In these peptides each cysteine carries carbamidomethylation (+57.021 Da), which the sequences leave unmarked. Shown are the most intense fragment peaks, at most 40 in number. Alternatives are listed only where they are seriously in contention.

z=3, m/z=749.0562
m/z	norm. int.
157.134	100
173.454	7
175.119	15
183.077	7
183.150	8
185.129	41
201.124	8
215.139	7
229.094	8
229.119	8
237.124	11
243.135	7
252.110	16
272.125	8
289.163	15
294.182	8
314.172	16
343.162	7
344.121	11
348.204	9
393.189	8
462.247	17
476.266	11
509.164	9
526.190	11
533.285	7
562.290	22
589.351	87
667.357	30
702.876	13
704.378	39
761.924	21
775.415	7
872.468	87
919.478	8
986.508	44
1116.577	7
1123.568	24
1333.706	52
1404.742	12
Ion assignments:
a2	157.13
y5	589.35
y8	872.47
y12	1333.71
y9	986.51
b2	185.13
y6	704.38
y12++	667.36
y10	1123.57
y10++	562.29
internal PLHN	462.25
b3	314.17
internal HN	252.11
y1	175.12
y13++	702.88
y13	1404.74
internal NND	344.12
y4	476.27
internal PLH	348.20
internal DL-CO	201.12
internal DL	229.12
internal NN	229.09
internal NDL	343.16
y7	775.42
internal IE	243.14
internal IE-CO	215.14
Top candidate: AIEANNDLAPLHNPAN(+0.98)LMGIR
Estimated confidence: 0.99
Molecular formula: C96H157N29O31S | Theoretical neutral mass: 2244.1321 Da | Error: +6.5 ppm | Matched intensity: 84% | Backbone bonds with an ion: 12 of 20 | Source protein: Acetate kinase (ackA, Q8RED7) | Position in protein: 113-133

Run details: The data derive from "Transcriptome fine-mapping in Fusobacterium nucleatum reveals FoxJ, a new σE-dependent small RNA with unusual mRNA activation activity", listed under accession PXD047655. The biological material was derived from Fusobacterium nucleatum subsp. nucleatum ATCC 23726. Experimental condition: strain: ATCC 23726; material: cells; genome: NZ_CP028109.1. Digest: trypsin. Instrument = Orbitrap Fusion; fragmentation = HCD.